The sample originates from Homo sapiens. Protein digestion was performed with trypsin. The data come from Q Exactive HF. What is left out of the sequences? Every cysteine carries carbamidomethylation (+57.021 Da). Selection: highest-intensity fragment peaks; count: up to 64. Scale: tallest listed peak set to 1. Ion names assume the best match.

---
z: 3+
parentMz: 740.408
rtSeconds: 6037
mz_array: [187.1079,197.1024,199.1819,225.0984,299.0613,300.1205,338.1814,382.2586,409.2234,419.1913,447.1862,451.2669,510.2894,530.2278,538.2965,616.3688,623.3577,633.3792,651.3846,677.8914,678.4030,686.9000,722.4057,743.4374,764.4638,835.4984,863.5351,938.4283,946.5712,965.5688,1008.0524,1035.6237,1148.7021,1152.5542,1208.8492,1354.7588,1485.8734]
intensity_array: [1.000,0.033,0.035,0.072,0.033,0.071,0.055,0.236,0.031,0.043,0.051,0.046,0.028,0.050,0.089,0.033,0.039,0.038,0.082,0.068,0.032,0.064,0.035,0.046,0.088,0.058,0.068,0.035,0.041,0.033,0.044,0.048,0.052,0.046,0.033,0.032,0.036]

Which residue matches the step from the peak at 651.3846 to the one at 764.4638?
Spacing 113.0792 -> leucine or isoleucine (L/I), residue mass 113.0841.

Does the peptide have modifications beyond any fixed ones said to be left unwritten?
No, none to report.

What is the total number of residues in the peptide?
21 residues long.

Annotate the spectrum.
187.1079,y2
451.2669,b4
538.2965,b5
651.3846,b6
764.4638,b7
863.5351,b8
1148.7021,b11
686.9000,b13++
1485.8734,b14
743.4374,b14++
633.3792,b6-H2O
946.5712,b9-H2O
677.8914,b13-H2O++
1008.0524,b19-H2O++
199.1819,a2
197.1024,internal SH-CO
225.0984,internal SH
300.1205,internal PSD
338.1814,internal LSH
447.1862,internal PSDF

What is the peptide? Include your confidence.
LLSHSLLVTLASHLPSDFTPA
Estimated confidence: 99%

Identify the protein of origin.
Hemoglobin subunit alpha (HBA, P01966, Bos taurus), residues 101 to 121.

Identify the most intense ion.
The signal at m/z 187.1079 corresponds to y2, namely the last 2 residues (PA), charge 1+.